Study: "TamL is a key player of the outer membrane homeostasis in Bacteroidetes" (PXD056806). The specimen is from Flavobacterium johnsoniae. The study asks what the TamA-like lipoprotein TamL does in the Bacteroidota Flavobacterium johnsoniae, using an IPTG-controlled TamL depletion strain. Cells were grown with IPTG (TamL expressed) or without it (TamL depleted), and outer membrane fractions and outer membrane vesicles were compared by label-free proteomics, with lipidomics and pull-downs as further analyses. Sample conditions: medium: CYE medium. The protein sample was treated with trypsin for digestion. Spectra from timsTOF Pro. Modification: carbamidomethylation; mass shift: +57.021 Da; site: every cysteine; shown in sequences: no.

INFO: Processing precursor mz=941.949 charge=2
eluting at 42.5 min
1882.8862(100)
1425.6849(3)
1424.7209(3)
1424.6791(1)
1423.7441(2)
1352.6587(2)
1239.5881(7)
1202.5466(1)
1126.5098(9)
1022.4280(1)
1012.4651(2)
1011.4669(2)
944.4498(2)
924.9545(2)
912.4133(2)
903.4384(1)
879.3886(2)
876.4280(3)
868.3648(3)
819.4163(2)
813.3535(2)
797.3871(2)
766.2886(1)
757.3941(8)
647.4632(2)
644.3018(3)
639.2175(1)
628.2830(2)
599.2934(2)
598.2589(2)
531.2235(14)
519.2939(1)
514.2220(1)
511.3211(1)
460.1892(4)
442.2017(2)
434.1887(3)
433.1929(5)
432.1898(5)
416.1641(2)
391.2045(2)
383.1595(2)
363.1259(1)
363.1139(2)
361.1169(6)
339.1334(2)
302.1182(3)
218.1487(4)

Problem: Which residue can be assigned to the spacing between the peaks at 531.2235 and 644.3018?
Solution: Observed 113.0783, residue mass 113.0841, matched to leucine or isoleucine (L/I).

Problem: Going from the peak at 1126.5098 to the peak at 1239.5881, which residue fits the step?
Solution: Observed difference: 113.0783. Matching residue: leucine or isoleucine (L/I). Residue mass: 113.0841.

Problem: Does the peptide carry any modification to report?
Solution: Nope.

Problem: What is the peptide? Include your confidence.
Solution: {"MDNVAIIDSENYKGDAK": 0.99}

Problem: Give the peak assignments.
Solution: y2 218.1487 | b3 361.1169 | a4 432.1898 | b4 460.1892 | b5 531.2235 | b6 644.3018 | b7 757.3941 | y16++ 876.4280 | y9 1011.4669 | y9 isotope 1012.4651 | y10 1126.5098 | b11 1202.5466 | y11 1239.5881 | y12 1352.6587 | precursor 1882.8862

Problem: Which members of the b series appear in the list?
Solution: b3, b4, b5, b6, b7 and b11.

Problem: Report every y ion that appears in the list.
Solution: y2, y9, y10, y11, y12 and y16.

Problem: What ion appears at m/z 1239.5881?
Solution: m/z 1239.5881 is due to y11, that is, the last 11 residues (IDSENYKGDAK), charge 1+.

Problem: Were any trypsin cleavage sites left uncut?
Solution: The peptide has 1, after K13.